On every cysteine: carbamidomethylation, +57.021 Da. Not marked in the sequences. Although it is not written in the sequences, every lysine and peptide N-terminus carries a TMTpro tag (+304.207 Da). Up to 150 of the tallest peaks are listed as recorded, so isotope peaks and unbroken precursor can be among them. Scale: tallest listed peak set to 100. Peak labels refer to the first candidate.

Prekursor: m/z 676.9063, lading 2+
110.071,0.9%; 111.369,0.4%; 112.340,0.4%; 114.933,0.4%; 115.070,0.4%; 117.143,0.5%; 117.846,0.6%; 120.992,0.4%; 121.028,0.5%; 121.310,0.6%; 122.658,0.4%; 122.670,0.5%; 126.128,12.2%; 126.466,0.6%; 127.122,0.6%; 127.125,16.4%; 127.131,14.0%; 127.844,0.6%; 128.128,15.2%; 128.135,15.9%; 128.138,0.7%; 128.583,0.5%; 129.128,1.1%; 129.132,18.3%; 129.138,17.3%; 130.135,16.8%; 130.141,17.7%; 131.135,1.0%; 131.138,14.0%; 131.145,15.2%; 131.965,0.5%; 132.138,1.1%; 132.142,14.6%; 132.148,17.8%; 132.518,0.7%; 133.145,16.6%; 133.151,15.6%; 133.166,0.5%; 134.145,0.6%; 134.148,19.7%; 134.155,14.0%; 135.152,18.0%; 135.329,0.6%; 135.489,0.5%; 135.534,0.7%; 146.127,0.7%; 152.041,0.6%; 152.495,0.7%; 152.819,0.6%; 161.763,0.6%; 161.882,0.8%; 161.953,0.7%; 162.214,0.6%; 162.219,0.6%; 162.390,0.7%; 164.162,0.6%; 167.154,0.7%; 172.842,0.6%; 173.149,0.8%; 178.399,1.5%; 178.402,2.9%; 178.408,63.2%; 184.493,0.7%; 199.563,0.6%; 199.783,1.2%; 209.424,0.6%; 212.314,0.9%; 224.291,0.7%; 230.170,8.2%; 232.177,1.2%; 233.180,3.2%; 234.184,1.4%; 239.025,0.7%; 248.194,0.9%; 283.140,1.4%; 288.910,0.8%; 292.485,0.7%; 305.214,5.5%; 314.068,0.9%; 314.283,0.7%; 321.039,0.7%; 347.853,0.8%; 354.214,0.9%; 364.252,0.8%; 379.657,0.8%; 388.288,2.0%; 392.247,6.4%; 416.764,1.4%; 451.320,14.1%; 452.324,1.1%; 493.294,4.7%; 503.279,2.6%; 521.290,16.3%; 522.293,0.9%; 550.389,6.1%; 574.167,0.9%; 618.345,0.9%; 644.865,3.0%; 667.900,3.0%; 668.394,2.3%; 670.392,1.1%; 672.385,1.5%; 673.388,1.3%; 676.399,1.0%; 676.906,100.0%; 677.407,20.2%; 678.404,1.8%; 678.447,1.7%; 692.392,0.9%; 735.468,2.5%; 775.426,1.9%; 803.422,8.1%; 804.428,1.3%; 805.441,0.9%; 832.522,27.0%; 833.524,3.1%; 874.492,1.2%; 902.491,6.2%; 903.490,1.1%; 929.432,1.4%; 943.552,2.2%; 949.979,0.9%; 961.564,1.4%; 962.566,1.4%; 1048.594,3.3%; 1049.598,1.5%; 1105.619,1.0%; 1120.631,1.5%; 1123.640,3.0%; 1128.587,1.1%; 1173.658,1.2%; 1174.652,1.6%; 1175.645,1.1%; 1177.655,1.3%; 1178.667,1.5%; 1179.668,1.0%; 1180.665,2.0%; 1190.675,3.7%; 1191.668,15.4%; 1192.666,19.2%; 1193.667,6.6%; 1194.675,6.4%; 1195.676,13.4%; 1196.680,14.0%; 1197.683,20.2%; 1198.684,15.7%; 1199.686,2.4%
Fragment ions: 451.320 [y1+ +K], 550.389 [y2+ +V], 735.468 [y4+ +GQ], 832.522 [y5+ +P], 416.764 [y5++], 961.564 [y6+ +E], 392.247 [b1+ +S], 521.290 [b2+ +E], 618.345 [b3+ +P], 803.422 [b5+ +GQ], 902.491 [b6+ +V], 943.552 [y6-H2O+], 503.279 [b2-H2O+], 364.252 [a1+], 493.294 [a2+], 775.426 [a5+], 874.492 [a6+], 667.900 [p-H2O++], 676.906 [p++], 283.140 [internal PGQ], 305.214 [tag ion], 126.128 [reporter ion], 127.122 [reporter ion], 127.125 [reporter ion], 127.131 [reporter ion], 128.128 [reporter ion], 128.135 [reporter ion], 128.138 [reporter ion], 129.128 [reporter ion], 129.132 [reporter ion], 129.138 [reporter ion], 130.135 [reporter ion], 130.141 [reporter ion], 131.135 [reporter ion], 131.138 [reporter ion], 131.145 [reporter ion], 132.138 [reporter ion], 132.142 [reporter ion], 132.148 [reporter ion], 133.145 [reporter ion], 133.151 [reporter ion], 134.145 [reporter ion], 134.148 [reporter ion], 134.155 [reporter ion], 135.152 [reporter ion], 452.324 [y1+ iso1], 522.293 [b2+ iso1], 677.407 [p++ iso1], 804.428 [b5+ iso1], 833.524 [y5+ iso1], 903.490 [b6+ iso1], 962.566 [y6+ iso1]
Candidate sequences:
  SEPGQVK: very strong, 99%
Chemical formula: C47[13C]14H103N11[15N]4O18; Theoretical neutral mass: 1351.7957 Da; Share of listed intensity explained: 66%; From protein: Aldo-keto reductase family 1 member A1 (AKR1A1, P14550); Location: 24-30; Precursor neutral mass: 1351.798 Da

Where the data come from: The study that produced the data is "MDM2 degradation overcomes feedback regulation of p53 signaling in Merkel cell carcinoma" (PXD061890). Organism(s): Homo sapiens. Digestion enzyme: trypsin. Note that the data were acquired on Orbitrap Fusion Lumos with HCD fragmentation.